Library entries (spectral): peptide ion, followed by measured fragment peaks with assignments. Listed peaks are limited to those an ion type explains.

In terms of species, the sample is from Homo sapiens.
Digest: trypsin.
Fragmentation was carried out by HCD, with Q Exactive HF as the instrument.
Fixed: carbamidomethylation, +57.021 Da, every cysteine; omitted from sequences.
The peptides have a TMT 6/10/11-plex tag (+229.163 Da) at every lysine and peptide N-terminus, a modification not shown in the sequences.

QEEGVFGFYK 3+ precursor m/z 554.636
120.081: 1.00 immonium F
136.076: 0.16 immonium Y
177.102: 0.07 internal FG-CO
205.097: 0.11 internal FG
230.170: 0.50 whole tag
358.228: 0.08 b1
376.276: 0.39 y1
487.271: 0.11 b2
539.339: 0.26 y2
616.314: 0.14 b3
673.335: 0.38 b4
686.408: 0.05 y3
743.429: 0.10 y4
744.405: 0.13 a5
772.403: 0.14 b5
How sure: confident

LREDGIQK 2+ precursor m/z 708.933
230.170: 1.00 whole tag
376.276: 0.33 y1
504.334: 0.07 y2
617.419: 0.10 y3
674.440: 0.25 y4
700.419: 0.32 p-NH3²⁺
726.398: 0.14 b4-NH3
743.425: 0.36 b4
How sure: confident

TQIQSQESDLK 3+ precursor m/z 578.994
198.087: 0.08 internal QS-H2O
216.098: 0.12 internal QS
230.170: 0.38 whole tag
331.217: 0.15 b1
376.276: 0.58 y1
431.281: 0.11 a2
441.266: 0.08 b2-H2O
459.276: 1.00 b2
489.360: 0.47 y2
544.366: 0.23 a3
572.361: 0.54 b3
604.387: 0.16 y3
672.425: 0.07 a4
691.419: 0.24 y4
700.419: 0.31 b4
769.440: 0.07 b5-H2O
787.451: 0.08 b5
820.461: 0.11 y5
How sure: confident

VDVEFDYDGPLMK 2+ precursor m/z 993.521
120.081: 0.15 immonium F
136.076: 0.21 immonium Y
230.170: 1.00 whole tag
301.243: 0.11 a1
329.238: 0.17 b1
376.276: 0.39 y1
444.265: 0.47 b2
543.334: 0.08 b3
672.376: 0.17 b4
774.474: 0.25 y5
934.471: 0.19 b6
1212.562: 0.09 b8
How sure: confident

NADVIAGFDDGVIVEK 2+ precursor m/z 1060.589
120.081: 0.05 immonium F
230.170: 0.54 whole tag
316.218: 0.05 a1
344.213: 0.20 b1
376.276: 0.24 y1
387.256: 0.07 a2
415.251: 0.07 b2
487.308: 0.03 y2-H2O
505.318: 0.20 y2
513.251: 0.04 b3-NH3
530.277: 1.00 b3
601.350: 0.06 a4
604.387: 0.14 y3
629.346: 0.37 b4
714.434: 0.04 a5
717.471: 0.13 y4
742.430: 0.20 b5
813.467: 0.09 b6
870.489: 0.07 b7
873.561: 0.12 y6
988.589: 0.04 y7
1132.584: 0.02 b9
1247.612: 0.02 b10
1248.614: 0.03 b10 M+1
1304.631: 0.04 b11
1307.705: 0.03 y10
1378.741: 0.03 y11
1403.701: 0.02 b12
How sure: confident